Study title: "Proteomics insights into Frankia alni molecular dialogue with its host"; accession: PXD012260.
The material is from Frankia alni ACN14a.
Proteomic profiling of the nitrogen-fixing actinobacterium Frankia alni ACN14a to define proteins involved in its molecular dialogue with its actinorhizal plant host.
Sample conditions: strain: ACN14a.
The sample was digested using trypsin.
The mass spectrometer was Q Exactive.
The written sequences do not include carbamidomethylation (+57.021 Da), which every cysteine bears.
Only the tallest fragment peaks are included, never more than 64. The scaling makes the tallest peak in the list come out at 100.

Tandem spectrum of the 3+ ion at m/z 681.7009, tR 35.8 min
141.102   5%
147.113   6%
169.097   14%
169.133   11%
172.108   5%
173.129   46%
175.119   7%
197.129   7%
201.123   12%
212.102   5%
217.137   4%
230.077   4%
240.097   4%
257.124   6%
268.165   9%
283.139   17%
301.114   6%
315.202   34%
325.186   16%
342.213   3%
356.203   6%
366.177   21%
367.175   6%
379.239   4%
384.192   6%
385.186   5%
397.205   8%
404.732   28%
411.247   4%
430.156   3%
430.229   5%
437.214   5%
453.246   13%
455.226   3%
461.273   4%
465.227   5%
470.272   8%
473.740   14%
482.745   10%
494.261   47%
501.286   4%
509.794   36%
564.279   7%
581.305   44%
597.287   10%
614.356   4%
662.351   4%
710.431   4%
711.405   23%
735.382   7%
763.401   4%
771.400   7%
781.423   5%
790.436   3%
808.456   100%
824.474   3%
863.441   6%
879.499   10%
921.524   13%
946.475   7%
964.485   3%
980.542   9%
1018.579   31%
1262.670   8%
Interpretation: TVPVQQQPGQTAPPALDPAK
Match confidence: very high
Alternatives: none
Modified residues: none; Error: +0.6 ppm; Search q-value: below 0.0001; Protein match: Uncharacterized protein (FRAAL6236, Q0RCG5); Protein positions: 43-62; Taxon: Frankia alni; Measured neutral mass: 2042.081 Da; Order taken from the database: T1-V2, P3-Q7, P8-Q10, A15-L16, P18-A19
Fragment ions:
- y1, 147.113
- a2, 173.129
- b2, 201.123
- int QPG, 283.139
- y3, 315.202
- int PVQ, 325.186
- y7 2+, 356.203
- b4-H2O, 379.239
- int QQQ, 385.186
- int PALD, 397.205
- y8 2+, 404.732
- y4, 430.229
- int PVQQ, 453.246
- int PGQTA, 455.226
- int PPALD, 494.261
- int PVQQQ, 581.305
- y6, 614.356
- y7, 711.405
- b7, 781.423
- y8, 808.456
- y9, 879.499
- y10, 980.542
- y13, 1262.670
Apparently also in the isolation window: AGGDEPAVVDDPPNTVVHVR (3+), giving y1 175.119, b4 301.114, y3 411.247, b5 430.156, y6 710.431, y7 824.474, y8 921.524, y9 1018.579